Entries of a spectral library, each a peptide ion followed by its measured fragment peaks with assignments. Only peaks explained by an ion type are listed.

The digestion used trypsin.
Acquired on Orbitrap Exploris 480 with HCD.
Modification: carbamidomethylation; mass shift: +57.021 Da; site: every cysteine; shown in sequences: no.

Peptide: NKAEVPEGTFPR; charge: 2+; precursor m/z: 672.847
175.119 65 y(1)
225.133 38 b(2)-H2O
226.118 205 b(2)-NH3
243.145 197 b(2)
272.171 28 y(2)
296.171 76 b(3)-H2O
297.153 42 b(3)-NH3
314.182 153 b(3)
402.205 28 y(7)^2
428.251 21 int(KAEV)
443.224 98 b(4)
524.280 30 b(5)-H2O
525.268 51 b(5)-NH3
542.293 193 b(5)
577.309 62 y(5)
615.828 89 y(11)^2
663.840 25 precursor-H2O^2
664.334 131 precursor-NH3^2
803.404 999 y(7)
902.473 259 y(8)
1031.515 386 y(9)
1102.553 602 y(10)
Confidence in the match: very strong